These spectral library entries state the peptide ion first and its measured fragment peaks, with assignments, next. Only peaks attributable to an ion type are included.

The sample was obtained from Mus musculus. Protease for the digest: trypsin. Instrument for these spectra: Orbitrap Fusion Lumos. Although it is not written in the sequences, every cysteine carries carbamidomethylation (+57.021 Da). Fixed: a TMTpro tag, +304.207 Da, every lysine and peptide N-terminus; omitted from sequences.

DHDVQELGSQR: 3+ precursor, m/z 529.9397
110.07	25	imm(H)
112.09	3	imm(R-NH3)
158.09	7	y1-NH3+
175.12	35	y1+
253.09	4	internal-HD
258.11	3	internal-QE
270.15	3	b2-H2O++
286.15	4	y2-NH3+
305.21	8	tag ion
420.24	44	b1+
430.20	4	y4-NH3+
447.23	18	y4+
557.30	41	b2+
560.31	20	y5+
644.33	4	a3+
654.32	3	b3-H2O+
671.35	3	y6-H2O+
672.33	100	b3+
689.36	16	y6+
743.40	9	a4+
771.40	9	b4+
800.39	10	y7-NH3+
817.41	16	y7+
899.45	4	b5+
916.48	5	y8+
1031.51	4	y9+
Assignment confidence: firm, 99%

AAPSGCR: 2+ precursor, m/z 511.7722
112.09	12	imm(R-NH3)
158.09	29	y1-NH3+
175.12	68	y1+
224.10	9	internal-PSG-H2O
242.11	12	internal-PSG
305.09	10	internal-SGC
305.21	18	tag ion
318.12	22	y2-NH3+
335.15	8	y2+
348.26	18	a1+
375.14	26	y3-NH3+
376.25	57	b1+
392.17	12	y3+
402.14	25	internal-PSGC
419.29	9	a2+
447.29	77	b2+
462.18	18	y4-NH3+
559.23	100	y5-NH3+
576.26	43	y5+
630.27	29	y6-NH3+
631.37	12	b4+
647.29	22	y6+
688.39	13	b5+
1022.54	48	prec+
Assignment confidence: firm, 98%

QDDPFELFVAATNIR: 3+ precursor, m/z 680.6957
120.08	25	imm(F)
171.11	2	internal-VA
175.12	9	y1+
215.14	2	internal-EL-CO
216.10	2	internal-TN
217.13	7	internal-PF-CO
233.16	3	internal-LF-CO
243.13	2	internal-EL
245.13	4	internal-PF
261.16	3	internal-LF
271.18	3	y2-NH3+
277.12	4	internal-FE
287.13	2	internal-ATN
288.20	4	y2+
305.21	4	tag ion
374.17	14	internal-PFE
385.22	4	y3-NH3+
402.25	4	y3+
433.27	6	b1+
486.27	2	y4-NH3+
503.29	10	y4+
548.30	10	b2+
574.33	23	y5+
627.36	2	y6-H2O+
645.32	2	b3-H2O+
645.37	53	y6+
663.33	100	b3+
742.37	3	b4-H2O+
744.44	43	y7+
760.38	56	b4+
873.49	2	y8-H2O+
879.45	7	a5+
889.44	2	b5-H2O+
891.50	35	y8+
907.45	27	b5+
1004.59	13	y9+
1008.50	6	a6+
1018.48	2	b6-H2O+
1036.49	60	b6+
1121.58	2	a7+
1133.63	7	y10+
1149.57	12	b7+
Assignment confidence: firm, 99%

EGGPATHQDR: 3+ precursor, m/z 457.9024
110.07	32	imm(H)
112.09	3	imm(R-NH3)
158.09	6	y1-NH3+
175.12	37	y1+
221.10	2	internal-TH-H2O
239.11	6	internal-TH
266.12	6	internal-HQ
273.12	3	y2-NH3+
290.15	7	y2+
305.21	9	tag ion
381.15	4	internal-HQD
400.19	3	y3-H2O+
401.18	7	y3-NH3+
406.26	3	a1+
418.20	25	y3+
434.26	15	b1+
491.28	21	b2+
520.31	10	a3+
530.29	5	b3-H2O+
538.24	6	y4-NH3+
548.30	100	b3+
555.26	48	y4+
638.30	4	y5-H2O+
639.29	3	y5-NH3+
645.35	2	b4+
656.31	33	y5+
688.40	9	a5+
709.34	4	y6-H2O+
716.39	11	b5+
727.35	22	y6+
799.43	3	b6-H2O+
817.44	3	b6+
824.40	11	y7+
881.42	3	y8+
920.43	2	y9-H2O+
938.44	14	y9+
Assignment confidence: firm, 99%